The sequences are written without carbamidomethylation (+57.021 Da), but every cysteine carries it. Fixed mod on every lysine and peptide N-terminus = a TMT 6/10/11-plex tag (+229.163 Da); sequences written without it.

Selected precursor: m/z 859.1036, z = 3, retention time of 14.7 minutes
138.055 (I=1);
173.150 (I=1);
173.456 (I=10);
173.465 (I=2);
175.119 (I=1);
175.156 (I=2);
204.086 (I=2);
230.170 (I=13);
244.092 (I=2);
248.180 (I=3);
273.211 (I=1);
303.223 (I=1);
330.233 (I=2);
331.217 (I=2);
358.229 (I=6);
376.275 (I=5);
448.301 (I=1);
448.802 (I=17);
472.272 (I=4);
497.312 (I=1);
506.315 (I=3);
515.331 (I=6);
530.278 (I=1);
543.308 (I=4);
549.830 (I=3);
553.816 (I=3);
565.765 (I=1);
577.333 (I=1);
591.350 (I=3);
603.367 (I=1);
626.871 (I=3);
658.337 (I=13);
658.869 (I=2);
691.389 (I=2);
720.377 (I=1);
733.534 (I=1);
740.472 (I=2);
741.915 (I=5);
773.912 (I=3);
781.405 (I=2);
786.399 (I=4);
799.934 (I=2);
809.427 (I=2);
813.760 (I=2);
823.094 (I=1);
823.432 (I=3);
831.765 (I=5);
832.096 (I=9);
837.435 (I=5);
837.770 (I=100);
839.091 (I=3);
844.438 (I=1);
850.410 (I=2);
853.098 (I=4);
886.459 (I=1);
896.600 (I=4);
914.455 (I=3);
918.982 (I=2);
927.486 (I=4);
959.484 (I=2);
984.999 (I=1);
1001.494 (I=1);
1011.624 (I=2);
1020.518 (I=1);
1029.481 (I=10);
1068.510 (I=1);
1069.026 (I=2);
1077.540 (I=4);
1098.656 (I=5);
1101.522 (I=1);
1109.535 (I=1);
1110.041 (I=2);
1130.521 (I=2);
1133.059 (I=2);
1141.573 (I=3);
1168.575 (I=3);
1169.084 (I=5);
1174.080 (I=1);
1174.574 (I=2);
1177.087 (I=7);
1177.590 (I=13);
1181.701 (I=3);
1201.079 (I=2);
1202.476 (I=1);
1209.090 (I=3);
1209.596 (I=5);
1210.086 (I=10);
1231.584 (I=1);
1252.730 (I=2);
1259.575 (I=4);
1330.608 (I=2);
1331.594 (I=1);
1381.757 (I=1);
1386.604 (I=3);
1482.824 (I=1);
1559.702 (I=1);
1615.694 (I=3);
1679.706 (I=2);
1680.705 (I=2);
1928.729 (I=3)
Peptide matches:
1. QNADQQDTEAM(ox)SDYKK, very strong, 99%
Elemental formula: C99[13C]12H178N25[15N]3O39S; Backbone bonds with an ion: 15 of 15; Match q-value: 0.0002; Order not fixed by the main ion series: none
Peak labels: 230.170 tag ion, 330.233 a1, 358.229 b1, 376.275 y1, 448.802 y3^2, 472.272 b2, 497.312 y4-H2O^2, 506.315 y4^2, 543.308 b3, 549.830 y5^2, 626.871 y7-CH4SO^2, 658.337 b4, 658.869 y7^2, 733.534 y2, 741.915 y9-CH4SO^2, 773.912 y9^2, 786.399 b5, 837.770 p-CH4SO^3, 853.098 p-H2O^3, 886.459 y11-H2O^2, 896.600 y3, 914.455 b6, 927.486 y12-CH4SO^2, 959.484 y12^2, 1011.624 y4, 1029.481 b7, 1077.540 y15-CH4SO^2, 1098.656 y5, 1109.535 y15^2, 1110.041 y15^2 iso1, 1130.521 b8, 1181.701 y6-CH4SO, 1252.730 y7-CH4SO, 1259.575 b9, 1330.608 b10, 1482.824 y9-CH4SO, 1615.694 b13-CH4SO, 1679.706 b13, 1680.705 b13 iso1

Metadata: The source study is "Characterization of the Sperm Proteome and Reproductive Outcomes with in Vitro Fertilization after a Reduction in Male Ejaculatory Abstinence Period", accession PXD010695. The origin of the sample is Homo sapiens. Experimental condition: material: sperm from semen; clinical group: normal. The peptides come from proteins digested with trypsin. Spectra were acquired by HCD fragmentation; the instrument was Orbitrap Fusion.